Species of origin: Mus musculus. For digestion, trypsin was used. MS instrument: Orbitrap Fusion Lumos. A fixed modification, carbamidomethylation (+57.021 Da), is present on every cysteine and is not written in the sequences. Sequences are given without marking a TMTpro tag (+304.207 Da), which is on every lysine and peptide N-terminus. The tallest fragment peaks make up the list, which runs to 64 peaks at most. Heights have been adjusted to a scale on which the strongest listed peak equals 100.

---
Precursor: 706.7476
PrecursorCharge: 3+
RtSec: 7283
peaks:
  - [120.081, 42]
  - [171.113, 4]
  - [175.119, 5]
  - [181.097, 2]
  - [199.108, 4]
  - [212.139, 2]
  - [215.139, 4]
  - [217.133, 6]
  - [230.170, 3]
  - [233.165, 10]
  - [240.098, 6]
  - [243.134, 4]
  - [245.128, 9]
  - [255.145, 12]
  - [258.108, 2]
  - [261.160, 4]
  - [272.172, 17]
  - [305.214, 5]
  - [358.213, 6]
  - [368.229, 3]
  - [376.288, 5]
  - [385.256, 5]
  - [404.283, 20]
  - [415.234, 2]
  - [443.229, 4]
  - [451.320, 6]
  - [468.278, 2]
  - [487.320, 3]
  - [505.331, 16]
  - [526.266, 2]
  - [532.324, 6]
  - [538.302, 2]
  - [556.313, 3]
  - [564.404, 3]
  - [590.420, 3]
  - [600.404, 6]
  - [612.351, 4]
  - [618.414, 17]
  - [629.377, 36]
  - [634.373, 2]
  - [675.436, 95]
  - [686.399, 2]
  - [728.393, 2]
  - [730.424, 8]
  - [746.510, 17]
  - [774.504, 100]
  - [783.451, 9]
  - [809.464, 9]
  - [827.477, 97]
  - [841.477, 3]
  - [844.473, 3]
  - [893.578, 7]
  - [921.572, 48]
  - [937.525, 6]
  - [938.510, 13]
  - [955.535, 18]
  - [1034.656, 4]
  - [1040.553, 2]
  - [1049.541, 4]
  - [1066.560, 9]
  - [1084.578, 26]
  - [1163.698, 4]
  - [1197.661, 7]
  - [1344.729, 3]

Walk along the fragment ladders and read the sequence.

The precursor at m/z 706.7476 with charge 3+ has a neutral mass of 2117.221 Da.

y ions in order from the C-terminus, measured from water plus a proton (19.018):
y1 175.119: +156.101 = R
y2 272.172: +97.053 = P
y3 385.256: +113.084 = L/I
y4 532.324: +147.068 = F
y5 629.377: +97.053 = P
y6 730.424: +101.047 = T
y7 827.477: +97.053 = P
y8 955.535: +128.058 = Q
y9 1084.578: +129.043 = E
y10 1197.661: +113.083 = L/I
y11 1344.729: +147.068 = F
From the final y ion to the full peptide (MH+): 773.50 = a gap, not read here

From the N-terminus, the b series, with one proton (1.007) as its origin:
b1 404.283: +403.276 = V with the terminal +304.21
b2 505.331: +101.048 = T
b3 618.414: +113.083 = L/I
b4 675.436: +57.022 = G
b5 774.504: +99.068 = V
b6 921.572: +147.068 = F
b7 1034.656: +113.084 = L/I
b8 1163.698: +129.042 = E

The peptide matched here is VTLGVFIEQPTPFLPR; its mass is calculated as 2117.221 Da. The masses do not tell L from I, so that choice is not read from the ladders.

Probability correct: 0.99
Identified fragments: 120.08 (immonium F); 171.11 (internal LG); 175.12 (y1); 181.10 (internal PT-H2O); 199.11 (internal PT); 215.14 (internal TL); 217.13 (internal PF-CO); 233.17 (internal FI-CO); 240.10 (internal EQ-H2O); 243.13 (internal IE); 245.13 (internal PF); 255.15 (y2-NH3); 258.11 (internal EQ); 261.16 (internal FI); 272.17 (y2); 305.21 (whole tag); 358.21 (internal PFL); 368.23 (y3-NH3); 376.29 (a1); 385.26 (y3); 404.28 (b1); 443.23 (internal PTPF); 487.32 (b2-H2O); 505.33 (b2); 532.32 (y4); 556.31 (internal PTPFL); 590.42 (a3); 600.40 (b3-H2O); 612.35 (y5-NH3); 618.41 (b3); 629.38 (y5); 675.44 (b4); 730.42 (y6); 746.51 (a5); 774.50 (b5); 809.46 (y7-H2O); 827.48 (y7); 893.58 (a6); 921.57 (b6); 937.53 (y8-H2O); 938.51 (y8-NH3); 955.54 (y8); 1034.66 (b7); 1066.56 (y9-H2O); 1084.58 (y9); 1163.70 (b8); 1197.66 (y10); 1344.73 (y11)